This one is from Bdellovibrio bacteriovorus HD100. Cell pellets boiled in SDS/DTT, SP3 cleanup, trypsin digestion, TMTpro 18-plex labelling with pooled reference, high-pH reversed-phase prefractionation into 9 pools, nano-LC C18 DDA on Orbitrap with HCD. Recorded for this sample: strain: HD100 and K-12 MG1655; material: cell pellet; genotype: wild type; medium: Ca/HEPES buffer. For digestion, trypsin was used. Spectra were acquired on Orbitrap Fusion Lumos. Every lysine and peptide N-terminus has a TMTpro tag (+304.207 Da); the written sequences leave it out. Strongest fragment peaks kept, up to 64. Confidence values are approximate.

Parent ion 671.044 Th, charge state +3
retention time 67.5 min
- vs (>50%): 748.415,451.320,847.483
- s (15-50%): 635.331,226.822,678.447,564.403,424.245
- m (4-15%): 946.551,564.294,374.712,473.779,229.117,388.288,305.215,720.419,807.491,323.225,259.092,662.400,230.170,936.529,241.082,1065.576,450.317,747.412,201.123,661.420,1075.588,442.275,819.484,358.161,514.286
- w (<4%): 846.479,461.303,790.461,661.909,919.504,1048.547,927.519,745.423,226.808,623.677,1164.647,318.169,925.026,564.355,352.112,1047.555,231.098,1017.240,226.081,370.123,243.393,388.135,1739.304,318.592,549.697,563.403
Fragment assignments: int VE-CO (201.123) | int VE (229.117) | int EE-CO (231.098) | int EE-H2O (241.082) | int EE (259.092) | intact tag (305.215) | int VEE (358.161) | int EEE-H2O (370.123) | int EEE (388.135) | y(1) (451.320) | b(3) (564.294) | y(2) (564.403) | b(4) (635.331) | y(3)-NH3 (661.420) | y(3) (678.447) | a(5) (720.419) | b(5) (748.415) | y(4)-NH3 (790.461) | y(4) (807.491) | a(6) (819.484) | b(6) (847.483) | y(5)-NH3 (919.504) | y(5) (936.529) | b(7) (946.551) | y(6)-H2O (1047.555) | y(6)-NH3 (1048.547) | y(6) (1065.576) | b(8) (1075.588) | y(7) (1164.647)
Sequence: SGDALVVEEENLK
Reliability: secure, 99%
Monoisotopic mass: 2010.1130 Da; Intensity explained: 73%; Protein: Putative Pirin-related protein (Bd3227, Q6MID5); Protein positions: 205-217; Stretches of unproven order: S1-D3